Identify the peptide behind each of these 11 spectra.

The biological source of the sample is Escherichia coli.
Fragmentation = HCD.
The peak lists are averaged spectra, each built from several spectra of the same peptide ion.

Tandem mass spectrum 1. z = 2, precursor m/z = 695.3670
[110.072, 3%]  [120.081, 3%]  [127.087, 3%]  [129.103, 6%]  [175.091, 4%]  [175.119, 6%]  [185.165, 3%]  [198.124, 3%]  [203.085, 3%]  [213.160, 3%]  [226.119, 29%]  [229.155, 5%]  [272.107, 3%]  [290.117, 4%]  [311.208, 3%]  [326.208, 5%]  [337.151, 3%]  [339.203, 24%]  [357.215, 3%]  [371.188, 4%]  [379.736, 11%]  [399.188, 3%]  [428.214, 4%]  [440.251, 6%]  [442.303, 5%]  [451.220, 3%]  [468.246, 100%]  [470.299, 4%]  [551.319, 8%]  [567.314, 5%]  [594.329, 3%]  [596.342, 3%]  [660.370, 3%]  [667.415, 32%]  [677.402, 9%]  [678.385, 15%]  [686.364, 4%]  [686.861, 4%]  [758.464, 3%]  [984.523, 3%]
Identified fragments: 379.736 [y6++] | 175.119 [y1+] | 686.861 [prec-NH3++] | 686.364 [prec-H2O++] | 290.117 [b3+] | 175.091 [a2+] | 758.464 [y6+] | 984.523 [y8-NH3+] | 203.085 [b2+] | 272.107 [b3-H2O+] | 594.329 [y10++]
Likeliest peptide: AMSVQDLLNSRR
Confidence: good
Modifications: none
Molecular formula: C56H100N20O19S
Calculated monoisotopic mass: 1388.7194 Da

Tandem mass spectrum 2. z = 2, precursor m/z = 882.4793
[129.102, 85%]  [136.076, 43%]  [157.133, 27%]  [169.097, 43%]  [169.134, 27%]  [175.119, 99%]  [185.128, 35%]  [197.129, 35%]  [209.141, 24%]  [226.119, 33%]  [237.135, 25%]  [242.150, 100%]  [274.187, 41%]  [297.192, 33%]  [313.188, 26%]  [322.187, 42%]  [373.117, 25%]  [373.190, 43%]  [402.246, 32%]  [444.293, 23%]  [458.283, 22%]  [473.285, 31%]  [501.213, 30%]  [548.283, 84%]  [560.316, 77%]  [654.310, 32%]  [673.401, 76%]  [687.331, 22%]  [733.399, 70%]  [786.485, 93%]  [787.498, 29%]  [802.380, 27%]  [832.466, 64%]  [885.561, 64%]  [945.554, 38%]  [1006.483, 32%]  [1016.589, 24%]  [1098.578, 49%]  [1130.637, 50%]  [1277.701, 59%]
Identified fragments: 242.150 [b3+] | 175.119 [y1+] | 548.283 [y4+] | 733.399 [y6+] | 832.466 [y7+] | 373.190 [b4+] | 322.187 [y2+] | 945.554 [y8+] | 802.380 [b8-NH3+] | 1016.589 [y9+]
Likeliest peptide: AGLMLFN[Deamidated]ALVGKPEFR
Confidence: firm
Modifications: deamidation on N7
Molecular formula: C82H130N20O21S
Calculated monoisotopic mass: 1762.9440 Da

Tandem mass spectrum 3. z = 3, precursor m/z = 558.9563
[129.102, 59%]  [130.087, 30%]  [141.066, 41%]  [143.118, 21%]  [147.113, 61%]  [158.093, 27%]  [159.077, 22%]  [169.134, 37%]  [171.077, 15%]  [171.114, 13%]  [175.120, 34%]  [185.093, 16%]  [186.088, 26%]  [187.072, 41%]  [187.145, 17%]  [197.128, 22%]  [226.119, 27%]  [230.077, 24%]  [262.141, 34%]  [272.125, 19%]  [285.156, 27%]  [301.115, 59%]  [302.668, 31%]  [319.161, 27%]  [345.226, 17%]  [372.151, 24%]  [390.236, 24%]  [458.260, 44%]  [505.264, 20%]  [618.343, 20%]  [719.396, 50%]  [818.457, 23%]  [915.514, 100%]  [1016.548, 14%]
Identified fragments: 915.514 [y8+] | 147.113 [y1+] | 129.102 [y1-H2O+] | 301.115 [b3+] | 719.396 [y6+] | 458.260 [y8++] | 187.072 [b2+] | 169.134 [int(PV-CO)] | 262.141 [y2+] | 130.087 [y1-NH3+] | 158.093 [int(NA-CO)] | 285.156 [int(NAV)] | 186.088 [int(NA)] | 372.151 [b4+] | 230.077 [int(DN)] | 390.236 [y3+] | 818.457 [y7+] | 159.077 [a2+] | 197.128 [int(PV)] | 143.118 [int(AV-CO)] | 505.264 [y4+] | 618.343 [y5+] | 171.114 [int(AV)]
Likeliest peptide: ADNAVSTTPVTLDKDK
Confidence: firm
Modifications: none
Molecular formula: C70H119N19O28
Calculated monoisotopic mass: 1673.8472 Da

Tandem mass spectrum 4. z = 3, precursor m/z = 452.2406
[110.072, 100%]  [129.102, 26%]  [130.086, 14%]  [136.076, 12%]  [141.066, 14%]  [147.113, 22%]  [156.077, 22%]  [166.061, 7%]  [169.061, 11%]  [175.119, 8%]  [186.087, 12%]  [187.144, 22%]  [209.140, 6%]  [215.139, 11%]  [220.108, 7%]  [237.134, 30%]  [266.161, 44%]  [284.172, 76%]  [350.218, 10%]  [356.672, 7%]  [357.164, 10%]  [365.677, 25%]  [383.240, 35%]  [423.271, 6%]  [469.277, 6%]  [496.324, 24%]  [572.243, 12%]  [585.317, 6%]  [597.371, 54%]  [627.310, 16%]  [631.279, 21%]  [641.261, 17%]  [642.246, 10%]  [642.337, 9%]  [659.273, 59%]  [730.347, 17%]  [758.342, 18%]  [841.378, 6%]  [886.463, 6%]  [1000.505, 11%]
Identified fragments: 110.072 [Imm-H] | 284.172 [y2+] | 659.273 [b6+] | 597.371 [y5+] | 266.161 [y2-H2O+] | 383.240 [y3+] | 237.134 [int(VH)] | 129.102 [y1-H2O+] | 496.324 [y4+] | 187.144 [int(TL-CO)] | 147.113 [y1+] | 631.279 [a6+] | 758.342 [b7+] | 730.347 [a7+] | 641.261 [b6-H2O+] | 130.086 [y1-NH3+] | 186.087 [b2+] | 572.243 [b5+] | 215.139 [int(TL)] | 169.061 [b2-NH3+] | 642.246 [b6-NH3+] | 350.218 [int(LVH)] | 642.337 [y11++] | 220.108 [b4-H2O++] | 841.378 [b8-H2O+] | 209.140 [int(VH-CO)] | 585.317 [y10++]
Likeliest peptide: ANDRDSVTLVHK
Confidence: firm
Modifications: none
Molecular formula: C56H95N19O20
Calculated monoisotopic mass: 1353.7001 Da

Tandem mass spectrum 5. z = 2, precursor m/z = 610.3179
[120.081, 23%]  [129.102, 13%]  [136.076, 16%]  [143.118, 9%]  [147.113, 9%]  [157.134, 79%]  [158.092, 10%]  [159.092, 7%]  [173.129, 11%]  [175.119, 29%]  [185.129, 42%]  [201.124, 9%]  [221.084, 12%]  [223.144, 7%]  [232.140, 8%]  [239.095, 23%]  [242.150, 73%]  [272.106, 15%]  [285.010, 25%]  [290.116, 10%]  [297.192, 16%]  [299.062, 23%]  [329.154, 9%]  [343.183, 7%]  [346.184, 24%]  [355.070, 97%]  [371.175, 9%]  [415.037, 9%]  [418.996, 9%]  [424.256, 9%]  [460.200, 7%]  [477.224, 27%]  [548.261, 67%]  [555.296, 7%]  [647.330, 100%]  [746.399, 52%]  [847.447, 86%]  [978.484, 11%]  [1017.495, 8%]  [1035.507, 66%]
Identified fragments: 647.330 [y7+] | 847.447 [y9+] | 157.134 [a2+] | 242.150 [b3+] | 548.261 [y6+] | 1035.507 [y11+] | 746.399 [y8+] | 185.129 [b2+] | 175.119 [y1+] | 477.224 [y5+] | 346.184 [y4+] | 272.106 [int(GMT-H2O)] | 978.484 [y10+] | 173.129 [int(TV-CO)] | 158.092 [y1-NH3+] | 290.116 [int(GMT)] | 329.154 [y4-NH3+] | 201.124 [int(TV)] | 232.140 [y2+] | 1017.495 [y11-H2O+] | 460.200 [y5-NH3+] | 555.296 [b6-H2O+]
Likeliest peptide: ALGMTVVAMGGGR
Confidence: firm
Modifications: none
Molecular formula: C50H90N16O15S2
Calculated monoisotopic mass: 1218.6213 Da

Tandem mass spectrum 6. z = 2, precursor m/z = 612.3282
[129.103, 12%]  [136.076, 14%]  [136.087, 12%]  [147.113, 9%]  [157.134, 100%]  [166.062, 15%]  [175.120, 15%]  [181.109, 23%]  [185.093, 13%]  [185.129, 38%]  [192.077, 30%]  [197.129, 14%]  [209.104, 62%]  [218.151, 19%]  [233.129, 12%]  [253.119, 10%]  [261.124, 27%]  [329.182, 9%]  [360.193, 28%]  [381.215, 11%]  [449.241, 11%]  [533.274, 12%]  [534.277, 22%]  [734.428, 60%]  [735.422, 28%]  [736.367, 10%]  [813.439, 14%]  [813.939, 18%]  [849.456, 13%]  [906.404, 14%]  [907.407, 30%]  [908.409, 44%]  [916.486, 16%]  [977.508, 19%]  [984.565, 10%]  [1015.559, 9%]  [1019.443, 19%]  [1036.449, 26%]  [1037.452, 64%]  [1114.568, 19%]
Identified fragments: 209.104 [b2+] | 181.109 [a2+] | 916.486 [y9+] | 175.120 [y1+] | 1015.559 [y10+]
Likeliest peptide: AHVASASTIPNR
Confidence: good
Modifications: none
Molecular formula: C51H86N18O17
Calculated monoisotopic mass: 1222.6418 Da

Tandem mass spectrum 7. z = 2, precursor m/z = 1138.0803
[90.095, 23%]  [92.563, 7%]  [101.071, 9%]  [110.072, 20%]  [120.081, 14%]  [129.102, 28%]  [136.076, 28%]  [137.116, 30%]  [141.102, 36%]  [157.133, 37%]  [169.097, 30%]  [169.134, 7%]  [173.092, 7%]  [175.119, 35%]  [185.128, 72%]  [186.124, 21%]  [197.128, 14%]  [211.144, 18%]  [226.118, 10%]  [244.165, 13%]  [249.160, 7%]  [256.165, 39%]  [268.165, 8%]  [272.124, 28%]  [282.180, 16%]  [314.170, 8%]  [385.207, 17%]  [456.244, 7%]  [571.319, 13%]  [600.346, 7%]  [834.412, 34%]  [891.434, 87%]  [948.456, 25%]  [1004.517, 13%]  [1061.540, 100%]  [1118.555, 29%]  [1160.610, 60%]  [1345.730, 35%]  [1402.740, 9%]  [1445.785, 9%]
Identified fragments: 1061.540 [y10+] | 891.434 [y8+] | 185.128 [b2+] | 256.165 [b3+] | 157.133 [a2+] | 175.119 [y1+] | 1345.730 [y13+] | 1118.555 [y11+] | 272.124 [int(AEA)] | 948.456 [y9+] | 385.207 [b4+] | 268.165 [int(IGP)] | 314.170 [int(LAE)] | 456.244 [b5+]
Likeliest peptide: ALAEAGC[Carbamidomethyl]SAVKVGIGPGSIC[Carbamidomethyl]TTR
Confidence: good
Modifications: carbamidomethylation on C7 and carbamidomethylation on C20
Molecular formula: C94H163N29O32S2
Calculated monoisotopic mass: 2274.1460 Da

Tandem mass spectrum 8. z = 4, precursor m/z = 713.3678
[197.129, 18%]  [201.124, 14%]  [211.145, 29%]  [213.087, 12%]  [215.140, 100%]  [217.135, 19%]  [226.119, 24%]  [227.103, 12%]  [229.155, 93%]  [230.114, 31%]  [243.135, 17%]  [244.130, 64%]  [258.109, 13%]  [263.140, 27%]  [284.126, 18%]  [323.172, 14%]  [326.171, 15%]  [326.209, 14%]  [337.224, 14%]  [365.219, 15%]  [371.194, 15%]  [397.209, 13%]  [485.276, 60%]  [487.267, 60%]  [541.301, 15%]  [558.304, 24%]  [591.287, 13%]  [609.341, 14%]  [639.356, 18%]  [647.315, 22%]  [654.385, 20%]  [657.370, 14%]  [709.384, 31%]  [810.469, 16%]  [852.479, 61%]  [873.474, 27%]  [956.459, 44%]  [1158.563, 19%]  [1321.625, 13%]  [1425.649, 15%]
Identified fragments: 487.267 [y4+] | 230.114 [a3+] | 558.304 [y5+] | 226.119 [int(APG)] | 654.385 [b7+] | 810.469 [b9+] | 371.194 [b4+] | 326.171 [int(PVE)] | 657.370 [y6+] | 258.109 [b3+] | 397.209 [int(EVAP)] | 591.287 [int(PVEQH)]
Likeliest peptide: AGELLLGVGIPVEQHYGPM[Oxidation]SEVAPGWK
Confidence: good
Modifications: oxidation on M19
Molecular formula: C130H200N32O38S
Calculated monoisotopic mass: 2849.4422 Da

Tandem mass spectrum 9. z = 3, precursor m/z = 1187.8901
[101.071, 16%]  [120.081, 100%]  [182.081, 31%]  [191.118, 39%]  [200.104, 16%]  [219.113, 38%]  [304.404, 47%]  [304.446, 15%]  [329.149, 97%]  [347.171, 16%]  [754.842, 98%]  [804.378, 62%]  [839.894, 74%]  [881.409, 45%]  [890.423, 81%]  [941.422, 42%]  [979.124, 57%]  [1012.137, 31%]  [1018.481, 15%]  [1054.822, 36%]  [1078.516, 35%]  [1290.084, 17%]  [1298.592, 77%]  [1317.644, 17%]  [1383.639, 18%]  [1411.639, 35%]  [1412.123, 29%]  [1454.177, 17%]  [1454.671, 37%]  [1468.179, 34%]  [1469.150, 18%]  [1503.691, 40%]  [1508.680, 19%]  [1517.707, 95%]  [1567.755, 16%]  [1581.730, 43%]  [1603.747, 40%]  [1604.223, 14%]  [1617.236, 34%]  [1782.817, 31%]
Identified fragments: 120.081 [Imm-F] | 754.842 [b13++] | 329.149 [y2+] | 1517.707 [b27++] | 890.423 [b16++] | 1298.592 [b23++] | 839.894 [b15++] | 804.378 [b14++] | 881.409 [b16-H2O++] | 1581.730 [b28++] | 191.118 [int(AF-CO)] | 219.113 [int(AF)] | 1411.639 [b25++] | 1468.179 [b26++] | 1617.236 [b29++] | 182.081 [y1+] | 1782.817 [y15+] | 1412.123 [b25++ 13C] | 1508.680 [b13+] | 1290.084 [b23-NH3++] | 347.171 [int(QAF)] | 200.104 [int(QA)] | 101.071 [Imm-Q] | 1018.481 [y18-H2O++]
Likeliest peptide: AADGLWEEHRVEDVATPEGFDRDPELVQAFY
Confidence: good
Modifications: none
Molecular formula: C159H229N41O53
Calculated monoisotopic mass: 3560.6484 Da

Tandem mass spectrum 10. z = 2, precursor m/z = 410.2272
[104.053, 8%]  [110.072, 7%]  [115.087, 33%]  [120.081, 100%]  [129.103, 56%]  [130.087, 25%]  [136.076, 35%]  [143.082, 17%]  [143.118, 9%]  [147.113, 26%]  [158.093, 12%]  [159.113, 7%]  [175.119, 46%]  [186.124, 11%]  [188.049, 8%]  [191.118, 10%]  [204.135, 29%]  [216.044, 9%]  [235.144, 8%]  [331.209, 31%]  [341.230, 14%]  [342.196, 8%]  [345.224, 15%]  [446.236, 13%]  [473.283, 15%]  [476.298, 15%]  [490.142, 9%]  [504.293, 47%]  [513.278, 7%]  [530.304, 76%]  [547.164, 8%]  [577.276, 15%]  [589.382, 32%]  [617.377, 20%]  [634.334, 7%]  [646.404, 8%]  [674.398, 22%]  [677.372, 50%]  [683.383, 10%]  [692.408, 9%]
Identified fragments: 120.081 [Imm-F] | 530.304 [y5+] | 677.372 [y6+] | 175.119 [y1+] | 115.087 [a2+] | 143.082 [b2+] | 473.283 [y4+] | 345.224 [y3+] | 158.093 [y1-NH3+] | 513.278 [y5-NH3+]
Likeliest peptide: AAFGQAVR
Confidence: firm
Modifications: none
Molecular formula: C36H58N12O10
Calculated monoisotopic mass: 818.4399 Da

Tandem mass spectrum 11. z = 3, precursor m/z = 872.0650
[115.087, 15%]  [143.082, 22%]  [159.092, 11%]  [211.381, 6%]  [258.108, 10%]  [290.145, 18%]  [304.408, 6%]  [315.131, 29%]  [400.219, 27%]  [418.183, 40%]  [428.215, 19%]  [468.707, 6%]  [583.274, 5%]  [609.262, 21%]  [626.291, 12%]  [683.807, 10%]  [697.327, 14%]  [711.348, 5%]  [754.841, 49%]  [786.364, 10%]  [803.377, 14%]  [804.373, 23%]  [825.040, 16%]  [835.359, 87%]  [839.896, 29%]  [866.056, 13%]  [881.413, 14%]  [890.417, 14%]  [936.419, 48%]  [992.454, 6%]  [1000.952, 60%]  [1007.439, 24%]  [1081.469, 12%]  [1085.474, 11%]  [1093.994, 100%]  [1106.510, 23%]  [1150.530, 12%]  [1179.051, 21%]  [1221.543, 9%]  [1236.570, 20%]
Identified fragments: 1093.994 [y18++] | 835.359 [y7+] | 1000.952 [y17++] | 754.841 [b13++] | 936.419 [y8+] | 418.183 [y7++] | 839.896 [b15++] | 315.131 [b4+] | 400.219 [a5+] | 1007.439 [y9+] | 804.373 [b14++] | 1106.510 [y10+] | 143.082 [b2+] | 609.262 [y5+] | 1179.051 [y20++] | 1236.570 [y21++] | 428.215 [b5+] | 290.145 [y2+] | 115.087 [a2+] | 803.377 [y14++] | 697.327 [b12++] | 890.417 [b16++] | 881.413 [b16-H2O++] | 866.056 [prec-H2O+++] | 1150.530 [y19++] | 159.092 [Imm-W] | 1085.474 [y18-NH3++] | 786.364 [y20+++] | 258.108 [b3+] | 1221.543 [y11+] | 468.707 [y8++] | 583.274 [b10++]
Likeliest peptide: AADGLWEEHRVEDVATPEGFDRD
Confidence: firm
Modifications: none
Molecular formula: C112H164N32O41
Calculated monoisotopic mass: 2613.1732 Da